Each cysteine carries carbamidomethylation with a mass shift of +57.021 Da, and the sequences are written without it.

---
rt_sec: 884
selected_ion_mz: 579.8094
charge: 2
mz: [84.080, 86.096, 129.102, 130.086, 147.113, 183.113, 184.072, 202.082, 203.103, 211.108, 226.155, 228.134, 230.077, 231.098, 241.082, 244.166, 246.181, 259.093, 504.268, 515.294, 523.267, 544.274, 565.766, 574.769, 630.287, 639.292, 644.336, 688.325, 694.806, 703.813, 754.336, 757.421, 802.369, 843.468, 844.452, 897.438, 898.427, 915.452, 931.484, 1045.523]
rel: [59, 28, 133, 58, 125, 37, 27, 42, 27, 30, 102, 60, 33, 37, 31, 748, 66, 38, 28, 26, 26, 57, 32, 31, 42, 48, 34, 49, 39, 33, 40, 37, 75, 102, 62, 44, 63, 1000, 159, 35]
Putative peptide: LNSSLERDPK
Reliability: confident
Modified residues: none
Calculated monoisotopic mass: 1157.6041 Da
Error: +0.2 ppm
Explained intensity: 77%
Bond coverage: 7 of 9
Protein: SLH domain-containing protein (KIW84_022914, A0A9D4YFH8)
Location: 184-193
Organism: Pisum sativum
Order taken from the database: L5-E6, R7-D8
Fragment assignments:
| m/z | ion |
|---|---|
| 84.08 | K-NH3 immonium |
| 86.10 | L/I immonium |
| 129.10 | y1-H2O |
| 130.09 | y1-NH3 |
| 147.11 | y1 |
| 184.07 | int(NS-H2O) |
| 202.08 | int(NS) |
| 211.11 | b2-NH3 |
| 226.16 | y2-H2O |
| 228.13 | b2 |
| 244.17 | y2 |
| 515.29 | y4 |
| 523.27 | y9 2+ |
| 757.42 | y6 |
| 844.45 | y7 |
| 897.44 | b8-H2O |
| 898.43 | b8-NH3 |
| 915.45 | b8 |
| 931.48 | y8 |
| 1045.52 | y9 |

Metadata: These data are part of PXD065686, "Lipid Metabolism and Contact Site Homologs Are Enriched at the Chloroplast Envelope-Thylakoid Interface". Species: Lathyrus oleraceus. Sample conditions: material: chloroplast membrane fraction; extract: sucrose gradient membrane fraction, in-gel tryptic digest. Enzyme: trypsin. The experiment used Orbitrap Eclipse as its mass spectrometer.